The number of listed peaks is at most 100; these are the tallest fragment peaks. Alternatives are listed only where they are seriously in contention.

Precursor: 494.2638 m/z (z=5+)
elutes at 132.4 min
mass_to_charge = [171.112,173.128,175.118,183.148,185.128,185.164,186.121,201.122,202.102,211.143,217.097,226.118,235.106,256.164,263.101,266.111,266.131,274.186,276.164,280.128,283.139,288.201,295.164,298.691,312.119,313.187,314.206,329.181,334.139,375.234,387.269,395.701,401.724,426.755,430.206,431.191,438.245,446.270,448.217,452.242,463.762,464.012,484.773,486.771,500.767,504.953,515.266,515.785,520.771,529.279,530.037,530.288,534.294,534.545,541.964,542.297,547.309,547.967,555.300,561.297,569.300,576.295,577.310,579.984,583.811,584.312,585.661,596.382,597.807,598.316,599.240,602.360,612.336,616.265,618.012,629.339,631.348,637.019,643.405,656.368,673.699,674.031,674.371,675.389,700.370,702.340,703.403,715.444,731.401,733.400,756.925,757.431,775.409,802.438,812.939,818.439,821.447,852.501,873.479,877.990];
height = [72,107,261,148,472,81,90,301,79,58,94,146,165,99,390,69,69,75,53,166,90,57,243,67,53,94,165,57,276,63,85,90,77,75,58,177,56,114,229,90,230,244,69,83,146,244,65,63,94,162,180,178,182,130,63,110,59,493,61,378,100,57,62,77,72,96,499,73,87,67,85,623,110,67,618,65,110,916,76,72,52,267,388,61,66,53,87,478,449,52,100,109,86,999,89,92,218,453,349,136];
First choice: FDAPQGPIEVRPNH[Carbamidomethyl]HISQIVR
Match probability: 70%
Explained peaks:
175.118  y1 +R
274.186  y2 +V
387.269  y3 +I
602.360  y5 +SQ
715.444  y6 +I
852.501  y7 +H
426.755  y7++
629.339  y10++ +PNH[Carbamidomethyl]
756.925  y12++ +VR
504.953  y12+++
821.447  y13++ +E
547.967  y13+++
877.990  y14++ +I
585.661  y14+++
618.012  y15+++ +P
637.019  y16+++ +G
263.101  b2 +FD
334.139  b3 +A
431.191  b4 +P
616.265  b6 +QG
812.939  y13-NH3++
599.240  b6-NH3
235.106  a2
283.139  internal-PQG
329.181  internal-ISQ
757.431  y12++ isotope

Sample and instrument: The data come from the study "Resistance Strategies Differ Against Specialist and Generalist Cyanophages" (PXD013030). Experimental condition: organism: Synechococcus; treatment: cyanophage infection. Cleavage enzyme: trypsin. Mass spectrometer Q Exactive, fragmentation HCD.